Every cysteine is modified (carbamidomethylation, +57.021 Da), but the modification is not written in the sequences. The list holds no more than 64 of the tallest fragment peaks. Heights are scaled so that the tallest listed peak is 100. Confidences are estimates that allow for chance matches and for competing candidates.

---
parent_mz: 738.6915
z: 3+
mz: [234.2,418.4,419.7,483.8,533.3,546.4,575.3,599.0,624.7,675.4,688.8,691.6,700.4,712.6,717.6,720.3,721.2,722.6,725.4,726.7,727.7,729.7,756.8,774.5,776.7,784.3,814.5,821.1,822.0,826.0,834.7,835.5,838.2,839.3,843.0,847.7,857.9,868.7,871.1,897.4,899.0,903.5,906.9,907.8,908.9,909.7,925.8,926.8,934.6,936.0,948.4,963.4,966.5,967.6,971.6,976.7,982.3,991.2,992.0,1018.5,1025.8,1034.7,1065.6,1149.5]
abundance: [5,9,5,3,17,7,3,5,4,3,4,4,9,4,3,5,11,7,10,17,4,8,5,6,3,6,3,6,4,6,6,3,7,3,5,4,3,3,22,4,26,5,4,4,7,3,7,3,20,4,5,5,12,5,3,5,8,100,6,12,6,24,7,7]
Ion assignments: 234.2 (y2) | 418.4 (y4) | 546.4 (y5) | 774.5 (y7) | 903.5 (y8) | 1018.5 (y9) | 1149.5 (y10) | 575.3 (y10(2+)) | 688.8 (y12(2+)) | 725.4 (b6) | 966.5 (b8) | 1065.6 (b9) | 533.3 (b9(2+)) | 599.0 (b10(2+)) | 721.2 (b12(2+)) | 899.0 (b15(2+)) | 934.6 (b16(2+)) | 991.2 (b17(2+)) | 1034.7 (b18(2+)) | 982.3 (b17-18(2+)) | 967.6 (b8 M+1)
Interpretation: HTEEEVLQVMDEDLQALSK (99%)
Modified residues: none
Error: +0.2 ppm
Cleavages seen: 12 of 18
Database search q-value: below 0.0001
Observed mass: 2213.053 Da
Order not shown by the fragments: H1-V6, D13-L14

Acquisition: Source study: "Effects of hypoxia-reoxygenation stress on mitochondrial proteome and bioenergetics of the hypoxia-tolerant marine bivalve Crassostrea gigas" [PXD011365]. Organism(s): Magallana gigas. The study asks how hypoxia-reoxygenation stress changes mitochondrial function and the mitochondrial proteome and phosphoproteome of the hypoxia-tolerant Pacific oyster. Gill mitochondria from oysters exposed to normoxia (control), 24 h hypoxia, or hypoxia followed by 1 h reoxygenation were analysed. Total mitochondrial proteome (n=3 per condition) and phosphoprotein-enriched fractions (n=5 per condition) were measured. Experimental condition: material: gill mitochondria; extract: phosphoprotein-enriched mitochondrial proteins. For digestion, trypsin was used. The fragment scans are low resolution (about ±0.5 m/z).